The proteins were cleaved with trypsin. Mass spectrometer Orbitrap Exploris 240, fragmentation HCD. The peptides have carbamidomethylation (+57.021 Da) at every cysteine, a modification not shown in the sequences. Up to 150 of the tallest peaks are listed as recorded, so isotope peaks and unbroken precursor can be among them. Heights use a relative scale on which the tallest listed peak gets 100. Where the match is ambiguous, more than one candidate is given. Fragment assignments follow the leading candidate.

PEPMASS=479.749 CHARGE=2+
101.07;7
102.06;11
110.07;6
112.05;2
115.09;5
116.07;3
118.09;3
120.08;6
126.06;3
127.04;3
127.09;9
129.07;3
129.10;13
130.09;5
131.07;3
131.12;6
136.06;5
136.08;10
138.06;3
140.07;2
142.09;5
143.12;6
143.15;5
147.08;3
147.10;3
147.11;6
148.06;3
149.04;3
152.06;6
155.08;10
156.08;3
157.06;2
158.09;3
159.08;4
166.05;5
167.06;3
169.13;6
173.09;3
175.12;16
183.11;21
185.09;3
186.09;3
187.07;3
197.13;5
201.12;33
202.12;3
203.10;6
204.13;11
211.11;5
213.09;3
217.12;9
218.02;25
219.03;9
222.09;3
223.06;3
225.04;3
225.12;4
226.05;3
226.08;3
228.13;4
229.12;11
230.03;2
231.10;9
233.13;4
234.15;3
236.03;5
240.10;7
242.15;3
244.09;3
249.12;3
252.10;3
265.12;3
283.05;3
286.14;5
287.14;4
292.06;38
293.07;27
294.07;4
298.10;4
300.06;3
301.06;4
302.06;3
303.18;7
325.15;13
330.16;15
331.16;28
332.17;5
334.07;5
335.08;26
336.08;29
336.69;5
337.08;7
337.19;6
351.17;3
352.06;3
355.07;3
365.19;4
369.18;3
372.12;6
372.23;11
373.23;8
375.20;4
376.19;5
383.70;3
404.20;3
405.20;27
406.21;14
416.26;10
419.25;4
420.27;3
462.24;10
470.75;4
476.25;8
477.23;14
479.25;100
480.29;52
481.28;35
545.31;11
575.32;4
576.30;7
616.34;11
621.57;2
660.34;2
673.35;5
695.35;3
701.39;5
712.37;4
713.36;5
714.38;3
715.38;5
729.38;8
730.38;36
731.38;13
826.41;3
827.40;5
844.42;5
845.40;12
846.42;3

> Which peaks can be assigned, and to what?
- immonium Q, 101.07
- a1, 102.06
- y1-NH3, 158.09
- y1, 175.12
- a2, 201.12
- b2-H2O, 211.11
- b2, 229.12
- y2, 303.18
- b3-H2O, 325.15
- y3, 416.26
- parent-H2O++, 470.75
- y4, 545.31
- y5, 616.34
- y6-H2O, 712.37
- y6-NH3, 713.36
- y6, 730.38
- y6 isotope, 731.38

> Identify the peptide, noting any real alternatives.
EVNAEIQR (prob. 99%)

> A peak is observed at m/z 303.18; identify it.
m/z 303.18 is identified as y2, representing the last 2 residues (QR), charge 1+.

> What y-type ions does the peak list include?
y1, y2, y3, y4, y5 and y6.

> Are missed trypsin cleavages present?
Missed sites: 0.